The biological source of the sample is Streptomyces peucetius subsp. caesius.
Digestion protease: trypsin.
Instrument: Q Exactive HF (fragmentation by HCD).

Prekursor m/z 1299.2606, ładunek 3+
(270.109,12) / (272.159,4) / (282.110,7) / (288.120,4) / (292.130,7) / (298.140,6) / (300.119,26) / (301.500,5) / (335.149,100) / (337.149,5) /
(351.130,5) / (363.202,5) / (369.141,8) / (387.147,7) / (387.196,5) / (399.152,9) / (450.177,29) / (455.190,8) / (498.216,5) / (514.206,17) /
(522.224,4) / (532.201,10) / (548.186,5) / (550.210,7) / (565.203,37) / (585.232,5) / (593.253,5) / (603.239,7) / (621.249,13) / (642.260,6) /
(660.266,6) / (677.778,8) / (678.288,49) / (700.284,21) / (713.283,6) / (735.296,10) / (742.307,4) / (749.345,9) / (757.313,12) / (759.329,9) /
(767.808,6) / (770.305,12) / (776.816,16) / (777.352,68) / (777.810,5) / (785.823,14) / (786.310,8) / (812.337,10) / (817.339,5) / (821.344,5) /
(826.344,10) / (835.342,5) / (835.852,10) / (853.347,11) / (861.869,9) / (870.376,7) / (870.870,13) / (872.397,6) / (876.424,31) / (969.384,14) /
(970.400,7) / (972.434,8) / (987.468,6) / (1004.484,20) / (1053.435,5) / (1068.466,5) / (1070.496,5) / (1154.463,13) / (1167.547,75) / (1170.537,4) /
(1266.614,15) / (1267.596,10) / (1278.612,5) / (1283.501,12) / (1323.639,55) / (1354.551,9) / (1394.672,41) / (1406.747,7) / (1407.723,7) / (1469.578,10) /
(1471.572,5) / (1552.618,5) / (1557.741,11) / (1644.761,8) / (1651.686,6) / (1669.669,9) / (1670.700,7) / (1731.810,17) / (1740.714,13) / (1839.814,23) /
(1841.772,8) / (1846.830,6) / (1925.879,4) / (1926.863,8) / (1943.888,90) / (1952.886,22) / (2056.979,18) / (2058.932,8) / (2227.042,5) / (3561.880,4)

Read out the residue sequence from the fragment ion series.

The precursor ion (m/z 1299.2606, charge 3+) has a neutral mass of 3894.760 Da.

y series (read from the C-terminus; start 19.018, water plus a proton):
y2 335.149: +316.131 = a gap that fits C(+57.02) + R (order open)
y3 450.177: +115.028 = D
y4 565.203: +115.026 = D
y5 678.288: +113.085 = L/I
y6 777.352: +99.064 = V
y7 876.424: +99.072 = V
y8 1004.484: +128.060 = Q
y9 1167.547: +163.063 = Y
y10 1266.614: +99.067 = V
y11 1323.639: +57.025 = G
y12 1394.672: +71.033 = A
y13 1557.741: +163.069 = Y
y14 1644.761: +87.020 = S
y15 1731.810: +87.049 = S
y16 1846.830: +115.020 = D
y17 1943.888: +97.058 = P
y18 2056.979: +113.091 = L/I
MH+ exceeds the last y ion by 1838.79, corresponding to a gap that this step does not resolve

b ions in order from the N-terminus, measured from a proton (1.007):
b? 514.206: +513.199 = a gap that this step does not resolve
b? 700.284: +186.078 = W
b? 757.313: +57.029 = G
b? 969.384: +212.071 = a gap that fits D + P (order open)
b? 1154.463: +185.079 = a gap that fits A + N, or G + Q (order open)
b? 1283.501: +129.038 = E
b? 1354.551: +71.050 = A
b? 1469.578: +115.027 = D
b? 1740.714: +271.136 = a gap that fits D + R (order open)
b? 1952.886: +212.172 = a gap that fits L/I + V (order open)

Between the cleavages of b 1740.714 and y 2056.979, by the precursor mass: 99.08 = V

These steps get as far as (513.199 Da)WG(212.071 Da)(185.079 Da)EAD(271.136 Da)VLPDSSYAGVYQVVLDD(316.131 Da), leaving the gaps open. Each L may be isoleucine.

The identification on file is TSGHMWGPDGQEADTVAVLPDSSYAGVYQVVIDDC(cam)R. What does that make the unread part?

TSGHM accounts for the 513.199 gap (calc. 513.201).
PD accounts for the 212.071 gap (calc. 212.080).
GQ accounts for the 185.079 gap (calc. 185.080).
TVA accounts for the 271.136 gap (calc. 271.153).
C(cam)R accounts for the 316.131 gap (calc. 316.132).
Its calculated mass is 3894.747 Da, and the precursor gives 3894.760.

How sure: 0.99
Peak annotations: y(2) = 335.149; y(17) = 1943.888; y(9) = 1167.547; y(6) = 777.352; y(11) = 1323.639; y(5) = 678.288; y(12) = 1394.672; y(4) = 565.203; y(7) = 876.424; y(3) = 450.177; internal PDS = 300.119; b(18) = 1839.814; b(19) = 1952.886; b(6) = 700.284; y(8) = 1004.484; y(18) = 2056.979; y(15) = 1731.810; b(5) = 514.206; b(15)-H2O 2+ = 776.816; y(10) = 1266.614; b(9) = 969.384; b(15) 2+ = 785.823; internal PDSSYA = 621.249; b(11) = 1154.463; b(17) = 1740.714; b(17) 2+ = 870.870; b(12) = 1283.501; internal GPD = 270.109; b(7) = 757.313; y(13) = 1557.741; b(14) = 1469.578; b(14) 2+ = 735.296; b(16)-H2O 2+ = 826.344; b(13) = 1354.551; b(17)-H2O 2+ = 861.869; b(16) = 1669.669; y(17)-NH3 = 1926.863; y(14) = 1644.761; b(13) 2+ = 677.778; y(17) 2+ = 972.434; internal PDS-H2O = 282.110; internal YQ = 292.130; internal PDSSY = 550.210; y(5)-H2O = 660.266; y(16) = 1846.830; b(12) 2+ = 642.260; b(16)-H2O = 1651.686; y(8)-NH3 = 987.468; b(16) 2+ = 835.342; b(15)-H2O = 1552.618; y(4)-NH3 = 548.186; y(20) = 2227.042; internal ADT = 288.120; internal TVA = 272.159; y(17)-H2O = 1925.879